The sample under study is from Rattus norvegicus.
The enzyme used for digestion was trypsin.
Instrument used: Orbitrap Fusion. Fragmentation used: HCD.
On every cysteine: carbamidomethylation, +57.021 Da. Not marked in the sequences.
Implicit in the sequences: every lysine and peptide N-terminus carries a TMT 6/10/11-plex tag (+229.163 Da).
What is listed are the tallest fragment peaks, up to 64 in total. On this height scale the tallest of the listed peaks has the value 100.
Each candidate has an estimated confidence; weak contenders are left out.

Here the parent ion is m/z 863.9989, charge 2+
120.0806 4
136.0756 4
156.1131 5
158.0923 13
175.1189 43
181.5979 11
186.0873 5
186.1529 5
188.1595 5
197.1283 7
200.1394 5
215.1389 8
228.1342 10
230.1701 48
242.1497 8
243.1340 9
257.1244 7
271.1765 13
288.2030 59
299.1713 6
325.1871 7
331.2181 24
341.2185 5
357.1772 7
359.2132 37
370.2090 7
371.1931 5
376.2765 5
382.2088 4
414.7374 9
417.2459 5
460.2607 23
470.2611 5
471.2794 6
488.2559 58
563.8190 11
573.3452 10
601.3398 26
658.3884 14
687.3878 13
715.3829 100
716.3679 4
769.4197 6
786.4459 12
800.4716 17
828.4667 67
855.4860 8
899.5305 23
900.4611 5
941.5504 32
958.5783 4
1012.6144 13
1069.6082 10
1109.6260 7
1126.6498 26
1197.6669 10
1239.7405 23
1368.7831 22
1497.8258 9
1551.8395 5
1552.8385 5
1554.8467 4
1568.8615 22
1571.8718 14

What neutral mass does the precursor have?
The expression (m/z − 1.00728) × 2 evaluates to 1725.983 Da.

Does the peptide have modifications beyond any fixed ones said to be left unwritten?
No, none.

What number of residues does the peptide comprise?
The peptide is 13 residues long.

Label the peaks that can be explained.
y1 = 175.1189, y2 = 288.2030, y3 = 417.2459, y6 = 658.3884, y7 = 786.4459, y8 = 899.5305, y9 = 1012.6144, y11 = 1239.7405, y12 = 1368.7831, b1 = 359.2132, b2 = 488.2559, b3 = 601.3398, b4 = 715.3829, b5 = 828.4667, b6 = 941.5504, b7 = 1069.6082, b9 = 1197.6669, y1-NH3 = 158.0923, y2-NH3 = 271.1765, y7-NH3 = 769.4197, a1 = 331.2181, a2 = 460.2607, a3 = 573.3452, a4 = 687.3878, a5 = 800.4716, parent-NH3^2 = 855.4860, QG internal = 186.0873, LN-CO internal = 200.1394, EL-CO internal = 215.1389, LN internal = 228.1342, IQ internal = 242.1497, EL internal = 243.1340, QGA internal = 257.1244, IQG internal = 299.1713, LNI internal = 341.2185, ELN internal = 357.1772, IQGA internal = 370.2090, GALE internal = 371.1931, ELNI internal = 470.2611, tag ion = 230.1701

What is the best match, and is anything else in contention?
EELNIIQGALELR 0.99